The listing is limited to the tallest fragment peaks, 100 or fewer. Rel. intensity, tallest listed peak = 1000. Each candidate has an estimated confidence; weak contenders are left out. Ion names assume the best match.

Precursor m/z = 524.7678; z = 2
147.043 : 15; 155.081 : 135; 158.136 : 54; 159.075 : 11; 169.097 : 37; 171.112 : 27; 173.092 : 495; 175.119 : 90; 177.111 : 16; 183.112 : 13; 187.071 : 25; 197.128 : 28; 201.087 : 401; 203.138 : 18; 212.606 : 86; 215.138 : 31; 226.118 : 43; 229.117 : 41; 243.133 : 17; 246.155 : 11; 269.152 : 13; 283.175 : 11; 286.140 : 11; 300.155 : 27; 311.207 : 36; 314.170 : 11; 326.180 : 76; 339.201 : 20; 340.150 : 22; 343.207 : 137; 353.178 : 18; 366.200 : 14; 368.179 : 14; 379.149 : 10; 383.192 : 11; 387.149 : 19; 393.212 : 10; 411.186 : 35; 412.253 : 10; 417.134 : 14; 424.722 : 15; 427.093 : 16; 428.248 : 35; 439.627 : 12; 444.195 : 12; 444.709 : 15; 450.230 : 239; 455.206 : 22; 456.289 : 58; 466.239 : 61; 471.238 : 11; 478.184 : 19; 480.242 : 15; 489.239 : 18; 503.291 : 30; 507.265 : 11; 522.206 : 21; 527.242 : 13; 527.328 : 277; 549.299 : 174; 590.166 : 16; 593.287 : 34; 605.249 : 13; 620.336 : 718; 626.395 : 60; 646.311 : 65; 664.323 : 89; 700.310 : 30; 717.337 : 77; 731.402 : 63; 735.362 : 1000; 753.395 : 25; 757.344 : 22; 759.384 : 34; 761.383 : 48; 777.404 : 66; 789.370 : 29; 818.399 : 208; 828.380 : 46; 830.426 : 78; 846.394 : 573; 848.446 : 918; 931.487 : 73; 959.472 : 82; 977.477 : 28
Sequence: no peptide assigned

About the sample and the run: The sample originates from Chlamydomonas reinhardtii. Enzymatic digestion was performed using trypsin. Measured on Q Exactive HF.